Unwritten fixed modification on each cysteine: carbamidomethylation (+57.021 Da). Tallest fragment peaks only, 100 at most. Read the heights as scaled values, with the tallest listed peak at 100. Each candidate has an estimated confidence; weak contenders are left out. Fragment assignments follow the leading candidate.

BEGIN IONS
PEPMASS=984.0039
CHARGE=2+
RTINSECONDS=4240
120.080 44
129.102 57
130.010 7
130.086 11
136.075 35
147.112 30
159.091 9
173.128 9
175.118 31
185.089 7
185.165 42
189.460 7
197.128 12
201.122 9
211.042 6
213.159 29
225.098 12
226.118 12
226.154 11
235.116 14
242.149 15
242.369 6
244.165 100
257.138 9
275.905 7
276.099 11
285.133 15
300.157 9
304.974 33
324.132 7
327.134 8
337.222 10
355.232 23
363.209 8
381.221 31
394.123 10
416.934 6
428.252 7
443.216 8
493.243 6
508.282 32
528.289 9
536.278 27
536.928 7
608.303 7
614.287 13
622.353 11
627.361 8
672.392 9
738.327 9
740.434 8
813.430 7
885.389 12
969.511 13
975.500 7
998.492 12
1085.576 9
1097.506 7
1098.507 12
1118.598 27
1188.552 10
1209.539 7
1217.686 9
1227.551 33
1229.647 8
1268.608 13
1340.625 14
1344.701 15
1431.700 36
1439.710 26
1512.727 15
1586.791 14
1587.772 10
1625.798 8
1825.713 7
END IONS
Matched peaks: 244.165 = y(2) | 129.102 = y(1)-H2O | 120.080 = F immonium | 185.165 = a(2) | 1431.700 = y(12) | 1227.551 = b(11) | 508.282 = a(5) | 381.221 = y(3) | 147.112 = y(1) | 213.159 = b(2) | 536.278 = b(5) | 1439.710 = b(13) | 285.133 = internal-FH | 1344.701 = y(11) | 1586.791 = b(14) | 1340.625 = b(12) | 235.116 = internal-HP | 614.287 = b(11)++ | 969.511 = y(8) | 998.492 = b(9) | 225.098 = internal-HS | 130.086 = y(1)-NH3 | 226.154 = y(2)-H2O | 528.289 = y(4) | 257.138 = internal-FH-CO | 1625.798 = y(14) | 627.361 = y(5) | 1229.647 = y(10) | 740.434 = y(6) | 443.216 = b(8)++ | 1209.539 = b(11)-H2O | 975.500 = parent-NH3++
Assignment: VLEGHSDFINDLVFHPK
How sure: high
Alternative assignments: none
Modifications: none; Mass error: -0.8 ppm; Share of listed intensity explained: 59%; Taxon: Mus musculus; Observed mass: 1965.993 Da; Residues whose order the peaks leave open: V1-L2, G4-H5, N10-D11

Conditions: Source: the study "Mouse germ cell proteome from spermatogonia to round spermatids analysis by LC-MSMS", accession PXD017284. Sampled organism(s): Mus musculus. Proteins were subjected to digestion with trypsin. The peptide ions were fragmented by HCD; the mass spectrometer was Q Exactive HF.